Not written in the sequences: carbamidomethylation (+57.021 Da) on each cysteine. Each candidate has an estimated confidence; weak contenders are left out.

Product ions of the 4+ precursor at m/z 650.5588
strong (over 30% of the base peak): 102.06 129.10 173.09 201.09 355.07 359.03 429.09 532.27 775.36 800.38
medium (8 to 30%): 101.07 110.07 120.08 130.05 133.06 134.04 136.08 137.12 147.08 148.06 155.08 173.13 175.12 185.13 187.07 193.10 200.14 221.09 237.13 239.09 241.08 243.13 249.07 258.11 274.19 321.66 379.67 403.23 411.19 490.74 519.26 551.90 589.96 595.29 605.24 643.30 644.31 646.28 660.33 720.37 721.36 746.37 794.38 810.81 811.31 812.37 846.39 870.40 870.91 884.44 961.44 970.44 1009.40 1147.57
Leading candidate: AEGYEKTDDVSEKTSLADQEEVR
Posterior probability: 0.99
Could also be: none in contention
Modifications: none | Elemental formula: C107H171N29O46 | Calculated monoisotopic mass: 2598.1933 Da | Explained intensity: 53% | From protein: Phospholipid-transporting ATPase IA (ATP8A1, Q9Y2Q0) | Protein positions: 15-37 | Taxon: Homo sapiens | Order taken from the database: A1-E2, Y4-K6, T7-D9, S11-K13, T14-L16
Peak assignments: {"175.12": "y1", "274.19": "y2", "403.23": "y3", "532.27": "y4", "660.33": "y5", "775.36": "y6", "846.39": "y7", "1147.57": "y10", "746.37": "y13 2+", "961.44": "y17 2+", "800.38": "y21 3+", "201.09": "b2", "258.11": "b3", "1009.40": "b9", "970.44": "b18 2+", "643.30": "y5-NH3", "321.66": "y5-H2O 2+", "379.67": "y6-NH3 2+", "812.37": "b15-NH3 2+", "173.09": "a2", "185.13": "internal-LA", "187.07": "internal-EG", "193.10": "internal-GY-CO", "221.09": "internal-GY", "101.07": "imm Q", "102.06": "imm E", "136.08": "imm Y"}

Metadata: Species: Homo sapiens. Conditions of this sample: material: prostate tissue (FFPE radical prostatectomy); extract: whole cell protein extract, SAX fractionated; method: Super-SILAC spike-in reference, Q Exactive. The protein sample was treated with trypsin for digestion. Fragment ions were generated by HCD.